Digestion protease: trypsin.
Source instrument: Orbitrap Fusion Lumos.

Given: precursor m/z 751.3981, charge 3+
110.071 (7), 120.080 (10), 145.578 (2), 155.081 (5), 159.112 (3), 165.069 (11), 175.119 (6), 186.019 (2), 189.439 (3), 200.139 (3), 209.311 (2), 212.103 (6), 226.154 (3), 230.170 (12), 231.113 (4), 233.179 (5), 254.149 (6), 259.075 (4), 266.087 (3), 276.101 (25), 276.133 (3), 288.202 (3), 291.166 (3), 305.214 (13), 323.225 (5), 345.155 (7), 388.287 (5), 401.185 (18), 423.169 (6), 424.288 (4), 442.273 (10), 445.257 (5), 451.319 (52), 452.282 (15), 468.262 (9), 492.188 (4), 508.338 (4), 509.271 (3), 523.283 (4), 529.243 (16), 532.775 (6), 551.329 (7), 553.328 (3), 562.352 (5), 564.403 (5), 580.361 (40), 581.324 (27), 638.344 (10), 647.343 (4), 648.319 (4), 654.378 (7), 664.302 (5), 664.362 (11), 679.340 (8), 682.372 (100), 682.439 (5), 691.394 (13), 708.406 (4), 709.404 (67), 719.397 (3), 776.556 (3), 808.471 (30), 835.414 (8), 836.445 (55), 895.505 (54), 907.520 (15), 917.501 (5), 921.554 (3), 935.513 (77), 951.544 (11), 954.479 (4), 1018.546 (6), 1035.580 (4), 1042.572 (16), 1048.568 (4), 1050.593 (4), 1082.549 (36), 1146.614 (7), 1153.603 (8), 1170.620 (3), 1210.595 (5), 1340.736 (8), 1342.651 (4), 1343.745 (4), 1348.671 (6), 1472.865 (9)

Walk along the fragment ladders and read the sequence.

The precursor, m/z 751.3981 with charge state 3+, has neutral mass 2251.172 Da.

y series, C-terminal end first, starting from the mass of water plus a proton (19.018):
y1 451.319: +432.301 = K(+304.21)
y2 580.361: +129.042 = E
y3 709.404: +129.043 = E
y4 808.471: +99.067 = V
y5 895.505: +87.034 = S
y6 1042.572: +147.067 = F
y7 1170.620: +128.048 = Q
Subtracting the last y ion from MH+: 1081.56 = unidentified residues

b series, N-terminal residue first, counted from a proton (1.007):
b1 452.282: +451.275 = F with the terminal +304.21
b2 581.324: +129.042 = E
b3 682.372: +101.048 = T
b5 836.445: +154.073 = a gap (could be G + P, in either order)
b6 935.513: +99.068 = V
b7 1082.549: +147.036 = M(+15.99)

These steps get as far as (tmtpro)-FET{154.073}VM(ox)QFSVEEK(tmtpro), leaving the gaps open.

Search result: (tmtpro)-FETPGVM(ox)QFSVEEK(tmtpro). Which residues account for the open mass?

Gap 154.073 -> PG (154.074)
Total: 2251.169 Da calculated, 2251.172 Da from the precursor.

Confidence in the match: secure
Matched peaks:
ion	m/z
y1	451.319
y2	580.361
y3	709.404
y4	808.471
y5	895.505
y6	1042.572
y7	1170.620
b1	452.282
b2	581.324
b3	682.372
b5	836.445
b6	935.513
b7	1082.549
y2-H2O	562.352
y3-H2O	691.394
y7-NH3	1153.603
b3-H2O	664.362
b6-H2O	917.501
b7-CH4SO	1018.546
b8-CH4SO	1146.614
a1	424.288
a2	553.328
a3	654.378
a6	907.520
internal PG	155.081
internal PGV	254.149
internal M(ox)Q	276.101
internal QF	276.133
internal PGVM(ox)	401.185
internal M(ox)QF	423.169
internal PGVM(ox)Q	529.243
immonium F	120.080
cleaved tag	305.214